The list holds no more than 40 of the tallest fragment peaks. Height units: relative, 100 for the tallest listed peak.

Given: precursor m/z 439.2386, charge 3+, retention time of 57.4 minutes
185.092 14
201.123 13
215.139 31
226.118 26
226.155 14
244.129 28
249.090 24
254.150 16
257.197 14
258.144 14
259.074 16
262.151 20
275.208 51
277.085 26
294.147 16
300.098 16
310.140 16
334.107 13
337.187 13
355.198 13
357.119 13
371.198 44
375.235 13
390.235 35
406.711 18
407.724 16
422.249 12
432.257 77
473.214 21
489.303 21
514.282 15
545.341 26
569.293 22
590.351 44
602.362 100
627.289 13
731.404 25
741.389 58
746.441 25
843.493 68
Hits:
* VGNW[+15.9949]PGVTVDKK (moderate)
Neutral mass: 1314.694 Da
Annotated peaks: 275.208 = y2+, 390.235 = y3+, 489.303 = y4+, 590.351 = y5+, 746.441 = y7+, 843.493 = y8+, 422.249 = y8++, 473.214 = b4+, 627.289 = b6+, 257.197 = y2-H2O+, 514.282 = y9-H2O++, 254.150 = internal PGV, 258.144 = internal GVT, 355.198 = internal PGVT, 569.293 = internal PGVTVD

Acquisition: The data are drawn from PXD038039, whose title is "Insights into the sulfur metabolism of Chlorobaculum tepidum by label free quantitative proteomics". The origin of the sample is Chlorobaculum tepidum TLS. Sample details: material: whole cell lysate; time: 40 hours post incubation. Enzymatic digestion was performed using trypsin. Fragmentation was carried out by HCD.